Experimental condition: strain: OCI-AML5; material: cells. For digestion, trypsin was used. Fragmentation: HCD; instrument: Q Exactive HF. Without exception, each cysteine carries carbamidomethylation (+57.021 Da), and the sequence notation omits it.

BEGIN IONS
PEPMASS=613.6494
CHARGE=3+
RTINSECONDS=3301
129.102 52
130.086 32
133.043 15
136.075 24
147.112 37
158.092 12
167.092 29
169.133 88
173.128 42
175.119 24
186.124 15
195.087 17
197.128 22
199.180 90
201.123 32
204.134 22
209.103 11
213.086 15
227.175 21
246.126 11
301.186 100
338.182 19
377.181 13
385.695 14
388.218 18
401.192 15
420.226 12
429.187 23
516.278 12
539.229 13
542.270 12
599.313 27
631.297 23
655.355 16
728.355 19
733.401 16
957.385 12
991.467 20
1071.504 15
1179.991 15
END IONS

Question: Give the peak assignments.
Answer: 147.112 is y1, 204.134 is y2, 301.186 is y3, 516.278 is y6, 631.297 is y7, 728.355 is y8, 1071.504 is y12, 227.175 is b2, 655.355 is b6, 129.102 is y1-H2O, 130.086 is y1-NH3, 186.124 is y2-H2O, 199.180 is a2, 167.092 is internal GH-CO, 195.087 is internal GH, 213.086 is internal PD, 429.187 is internal AYGH, 136.075 is Imm-Y

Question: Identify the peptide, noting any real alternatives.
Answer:
- LIAYGHITGNAPDSGAPGK	confident